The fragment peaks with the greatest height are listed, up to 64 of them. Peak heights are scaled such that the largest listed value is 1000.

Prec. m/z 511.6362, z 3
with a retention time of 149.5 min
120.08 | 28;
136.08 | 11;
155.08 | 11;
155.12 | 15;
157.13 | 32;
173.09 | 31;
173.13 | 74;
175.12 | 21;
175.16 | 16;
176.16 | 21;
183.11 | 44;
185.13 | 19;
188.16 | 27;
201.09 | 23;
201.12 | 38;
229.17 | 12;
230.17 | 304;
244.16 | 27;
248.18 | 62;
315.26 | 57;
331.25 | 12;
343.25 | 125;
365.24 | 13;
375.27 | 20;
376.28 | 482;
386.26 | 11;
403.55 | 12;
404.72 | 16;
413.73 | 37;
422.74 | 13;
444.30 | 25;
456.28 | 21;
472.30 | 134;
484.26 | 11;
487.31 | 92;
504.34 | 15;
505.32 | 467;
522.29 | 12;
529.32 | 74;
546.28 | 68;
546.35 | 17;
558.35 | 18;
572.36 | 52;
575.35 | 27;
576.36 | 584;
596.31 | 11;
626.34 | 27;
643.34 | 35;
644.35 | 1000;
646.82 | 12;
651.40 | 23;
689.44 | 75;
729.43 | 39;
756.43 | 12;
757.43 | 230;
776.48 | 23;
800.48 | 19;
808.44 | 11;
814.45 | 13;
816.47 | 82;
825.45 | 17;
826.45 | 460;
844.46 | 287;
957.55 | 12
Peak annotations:
376.28 → y1
505.32 → y2
576.36 → y3
689.44 → y4
776.48 → y5
343.25 → b1
472.30 → b2
529.32 → b3
644.35 → b4
757.43 → b5
844.46 → b6
957.55 → b7
487.31 → y2-18
244.16 → y2-18^2
558.35 → y3-18
626.34 → b4-18
826.45 → b6-18
315.26 → a1
444.30 → a2
729.43 → a5
816.47 → a6
157.13 → int. LA-28
173.09 → int. AE-28
173.13 → int. LS-28
183.11 → int. LS-18
185.13 → int. LA
201.09 → int. AE
201.12 → int. LS
230.17 → tag ion
Peptide matches:
- (tmt)-LEGDLSLAEK(tmt)	high
PTMs: a TMT 6/10/11-plex tag on the N-terminus and a TMT 6/10/11-plex tag on K10
Chemical formula: C62[13C]8H119N13[15N]2O22
Bonds covered: 9 of 9

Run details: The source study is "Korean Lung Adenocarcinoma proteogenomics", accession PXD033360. organism=Homo sapiens. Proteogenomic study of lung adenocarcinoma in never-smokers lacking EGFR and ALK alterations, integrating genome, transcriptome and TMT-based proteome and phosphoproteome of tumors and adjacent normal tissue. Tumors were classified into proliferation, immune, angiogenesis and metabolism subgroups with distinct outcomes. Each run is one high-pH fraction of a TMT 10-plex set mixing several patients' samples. The sample: material: lung tissue; clinical group: never-smoker lung adenocarcinoma without EGFR or ALK alteration; extract: tryptic peptides, high-pH reversed-phase fraction, global proteome; fraction: 10. The digestion used trypsin. Precursors were fragmented using HCD; instrument: Q Exactive.